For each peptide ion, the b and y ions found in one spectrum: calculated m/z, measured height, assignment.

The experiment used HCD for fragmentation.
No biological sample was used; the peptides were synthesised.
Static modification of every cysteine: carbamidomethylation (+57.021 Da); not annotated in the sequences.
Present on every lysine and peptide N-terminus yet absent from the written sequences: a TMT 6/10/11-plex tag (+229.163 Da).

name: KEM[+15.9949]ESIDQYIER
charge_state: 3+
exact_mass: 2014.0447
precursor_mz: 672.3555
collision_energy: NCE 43
mass: [175.119,294.218,304.162,358.739,417.246,432.257,496.778,540.294,580.309,587.428,596.836,654.349,708.367,716.471,718.379,823.394,856.453,936.479,1023.511,1152.553]
i: [1000,140,110,260,90,20,30,50,120,40,30,90,610,30,20,100,10,60,80,40]
label: ["y1","b1++","y2","b2++","y3","b3++","b4++","b5++","y4","b1","b6++","b7++","y5","b2","b8++","y6","b10++","y7","y8","y9"]

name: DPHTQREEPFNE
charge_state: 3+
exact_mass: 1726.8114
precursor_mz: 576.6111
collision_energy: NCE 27
mass: [148.060,262.103,290.158,340.682,345.197,442.250,506.225,547.283,579.309,611.804,643.792,660.331,692.318,733.865,790.886,1048.469,1149.517]
i: [70,100,30,10,1000,10,80,20,20,230,30,60,640,430,240,20,70]
label: ["y1","y2","b3++","b4++","b1","b2","y4","b7++","b3","b8++","y10++","b9++","y11++","b10++","b11++","y8","y9"]

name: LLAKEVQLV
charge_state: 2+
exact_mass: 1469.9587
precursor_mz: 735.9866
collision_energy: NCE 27
mass: [231.170,343.254,359.229,442.820,456.338,507.342,527.375,556.876,620.905,677.447,944.598,1013.676,1015.635,1112.744,1128.719]
i: [10,170,40,60,110,190,60,350,880,1000,40,20,60,30,100]
label: ["y2","b1","y3","b4++","b2","b5++","b3","b6++","b7++","b8++","y6","b5","y7","b6","y8"]